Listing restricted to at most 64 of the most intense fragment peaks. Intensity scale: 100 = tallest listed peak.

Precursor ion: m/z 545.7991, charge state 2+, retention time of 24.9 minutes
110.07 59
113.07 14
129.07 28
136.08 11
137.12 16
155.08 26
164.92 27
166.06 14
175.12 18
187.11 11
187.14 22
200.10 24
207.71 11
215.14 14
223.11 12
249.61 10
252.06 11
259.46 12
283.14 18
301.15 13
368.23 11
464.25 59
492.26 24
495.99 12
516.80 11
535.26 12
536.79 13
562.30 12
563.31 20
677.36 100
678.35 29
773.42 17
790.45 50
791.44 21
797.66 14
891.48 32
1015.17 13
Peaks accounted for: 175.12 [y1 +R], 464.25 [y4 +STT], 563.31 [y5 +V], 677.36 [y6 +N], 790.45 [y7 +L], 129.07 [b2 +AG], 200.10 [b3 +A], 301.15 [b4 +T], 773.42 [y7-17], 283.14 [b4-18], 536.79 [precursor-18^2], 187.11 [int. VS], 187.14 [int. TL-28], 215.14 [int. TL]
Best match: AGATLNVSTTR 99%
Modifications: none
Formula: C44H79N15O17
Monoisotopic mass: 1089.5778 Da
Mass error: +5.3 ppm
Share of listed intensity explained: 50%
Backbone bonds with an ion: 7 of 10
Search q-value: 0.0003
Protein match: Ankyrin repeat domain-containing protein 10 (ANKRD10, Q9NXR5)
Location: 80-90
Observed mass: 1089.584 Da

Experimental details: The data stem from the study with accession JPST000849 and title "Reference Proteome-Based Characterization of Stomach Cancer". The sample was obtained from Homo sapiens. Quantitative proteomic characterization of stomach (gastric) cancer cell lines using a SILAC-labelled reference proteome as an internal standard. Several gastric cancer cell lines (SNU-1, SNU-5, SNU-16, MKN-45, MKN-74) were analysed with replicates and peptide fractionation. Conditions of this sample: strain: SNU-16; material: cells; health: stomach cancer; fraction: fraction 6. Proteins were digested with trypsin. MS instrument: Q Exactive | fragmentation: HCD.